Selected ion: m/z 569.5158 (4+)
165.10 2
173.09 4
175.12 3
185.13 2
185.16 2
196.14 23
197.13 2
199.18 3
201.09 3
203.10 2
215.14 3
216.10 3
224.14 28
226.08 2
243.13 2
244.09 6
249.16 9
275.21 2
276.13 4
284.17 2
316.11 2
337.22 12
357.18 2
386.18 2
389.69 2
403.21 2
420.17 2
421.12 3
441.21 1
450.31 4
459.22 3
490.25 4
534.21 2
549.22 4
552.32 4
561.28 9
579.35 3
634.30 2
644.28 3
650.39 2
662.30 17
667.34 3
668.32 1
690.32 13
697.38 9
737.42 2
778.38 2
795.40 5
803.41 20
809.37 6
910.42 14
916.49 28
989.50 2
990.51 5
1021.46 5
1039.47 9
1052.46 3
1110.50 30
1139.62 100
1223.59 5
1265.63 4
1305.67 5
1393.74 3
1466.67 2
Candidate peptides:
1. KC[Carbamidomethyl]MELFNEIAEDQDNYKK	0.99
Modifications: carbamidomethylation on C2 | Elemental formula: C97H151N25O34S2 | Theoretical neutral mass: 2274.0297 Da | Precursor mass error: +1.9 ppm | Intensity explained: 28% | Backbone bonds with an ion: 12 of 17 | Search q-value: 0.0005 | Residues the ladder does not order: K1-M3, N7-E8, N15-Y16
Explained peaks: 275.21 (y2) | 552.32 (y4) | 667.34 (y5) | 795.40 (y6) | 910.42 (y7) | 1039.47 (y8) | 1110.50 (y9) | 1223.59 (y10) | 1466.67 (y12) | 420.17 (b3) | 549.22 (b4) | 662.30 (b5) | 809.37 (b6) | 1052.46 (b8) | 778.38 (y6-NH3) | 389.69 (y6-NH3^2) | 1021.46 (y8-H2O) | 644.28 (b5-H2O) | 634.30 (a5) | 316.11 (AED internal) | 357.18 (NEI internal) | 421.12 (C[Carbamidomethyl]ME internal) | 534.21 (C[Carbamidomethyl]MEL internal)

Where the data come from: Sample: Nematostella vectensis. Cleaved with trypsin. Mass spectrometer: Q Exactive. The peak lists were processed by MaxQuant, which moves fragments of known charge to their 1+ m/z.